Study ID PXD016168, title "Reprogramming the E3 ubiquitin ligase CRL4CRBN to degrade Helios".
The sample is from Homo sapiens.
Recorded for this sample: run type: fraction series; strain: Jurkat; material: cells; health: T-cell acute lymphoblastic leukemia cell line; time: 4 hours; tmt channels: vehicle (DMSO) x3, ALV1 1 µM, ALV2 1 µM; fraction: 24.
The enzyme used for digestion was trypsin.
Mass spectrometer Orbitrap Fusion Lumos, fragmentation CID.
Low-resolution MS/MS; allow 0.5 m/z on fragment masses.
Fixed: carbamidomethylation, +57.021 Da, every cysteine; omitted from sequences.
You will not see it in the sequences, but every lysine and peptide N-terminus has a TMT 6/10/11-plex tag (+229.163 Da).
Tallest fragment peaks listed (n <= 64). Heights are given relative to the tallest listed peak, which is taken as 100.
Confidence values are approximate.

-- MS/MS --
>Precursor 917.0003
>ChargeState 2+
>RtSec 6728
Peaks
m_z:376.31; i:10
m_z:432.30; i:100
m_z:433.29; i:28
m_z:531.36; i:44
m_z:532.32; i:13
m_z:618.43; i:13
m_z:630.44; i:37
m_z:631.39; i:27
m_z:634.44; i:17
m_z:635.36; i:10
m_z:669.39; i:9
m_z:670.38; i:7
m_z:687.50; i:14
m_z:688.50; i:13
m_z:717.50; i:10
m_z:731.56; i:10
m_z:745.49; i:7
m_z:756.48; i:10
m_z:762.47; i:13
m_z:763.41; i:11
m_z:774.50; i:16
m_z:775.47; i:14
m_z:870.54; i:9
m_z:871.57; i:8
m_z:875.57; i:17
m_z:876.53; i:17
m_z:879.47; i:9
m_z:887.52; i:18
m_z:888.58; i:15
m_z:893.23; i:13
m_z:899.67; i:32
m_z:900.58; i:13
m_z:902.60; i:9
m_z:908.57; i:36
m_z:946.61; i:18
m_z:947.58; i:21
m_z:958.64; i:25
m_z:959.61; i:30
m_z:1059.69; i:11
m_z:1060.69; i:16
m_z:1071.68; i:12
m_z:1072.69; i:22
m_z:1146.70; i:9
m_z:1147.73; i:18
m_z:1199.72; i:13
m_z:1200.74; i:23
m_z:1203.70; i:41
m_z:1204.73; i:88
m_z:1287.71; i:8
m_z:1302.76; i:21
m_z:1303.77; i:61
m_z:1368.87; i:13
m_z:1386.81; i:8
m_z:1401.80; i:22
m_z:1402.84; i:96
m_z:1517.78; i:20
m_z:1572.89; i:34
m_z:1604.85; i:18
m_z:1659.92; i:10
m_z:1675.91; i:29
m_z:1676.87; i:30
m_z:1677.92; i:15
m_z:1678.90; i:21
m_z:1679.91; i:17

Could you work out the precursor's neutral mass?
A neutral mass of 1831.986 Da follows from (m/z − 1.00728) × 2.

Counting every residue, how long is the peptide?
16 residues.

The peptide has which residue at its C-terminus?
Arginine [R].

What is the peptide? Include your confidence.
* SDVVGSLALQSVGESR	99%

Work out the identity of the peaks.
634.44 [y6]; 762.47 [y7]; 875.57 [y8]; 946.61 [y9]; 1059.69 [y10]; 1146.70 [y11]; 1203.70 [y12]; 1302.76 [y13]; 1401.80 [y14]; 432.30 [b2]; 531.36 [b3]; 630.44 [b4]; 687.50 [b5]; 774.50 [b6]; 887.52 [b7]; 958.64 [b8]; 1071.68 [b9]; 1199.72 [b10]; 745.49 [y7-17]; 669.39 [b5-18]; 756.48 [b6-18]; 870.54 [b7-17]; 1368.87 [b12-17]; 433.29 [b2 13C]; 532.32 [b3 13C]

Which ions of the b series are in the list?
b2, b3, b4, b5, b6, b7, b8, b9 and b10.